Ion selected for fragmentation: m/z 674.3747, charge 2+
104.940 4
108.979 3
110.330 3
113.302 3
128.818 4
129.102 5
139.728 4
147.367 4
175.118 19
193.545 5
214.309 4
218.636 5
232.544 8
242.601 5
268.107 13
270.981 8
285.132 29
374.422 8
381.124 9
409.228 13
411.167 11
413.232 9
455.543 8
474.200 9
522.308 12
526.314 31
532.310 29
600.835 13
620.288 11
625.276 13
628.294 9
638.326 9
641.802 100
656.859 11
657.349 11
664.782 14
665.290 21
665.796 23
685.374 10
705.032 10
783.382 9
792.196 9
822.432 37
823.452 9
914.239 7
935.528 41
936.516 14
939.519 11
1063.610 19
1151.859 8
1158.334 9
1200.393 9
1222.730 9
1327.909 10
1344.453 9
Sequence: FHKLHYLPHR, 99%
PTMs: none; Chemical formula: C65H94N20O12; Monoisotopic mass: 1346.7360 Da; Mass error: -0.9 ppm; Explained intensity: 38%
Ion assignments: 935.528 [y7] | 822.432 [y6] | 526.314 [b4] | 285.132 [b2] | 532.310 [y8++] | 1063.610 [y8] | 175.118 [y1] | 600.835 [y9++] | 409.228 [y3] | 522.308 [y4] | 939.519 [b7] | 685.374 [y5] | 413.232 [b3]

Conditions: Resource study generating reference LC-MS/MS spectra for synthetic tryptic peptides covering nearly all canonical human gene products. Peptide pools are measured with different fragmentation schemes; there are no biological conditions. Fragmentation mode: HCD. The sample consists of synthetic peptides.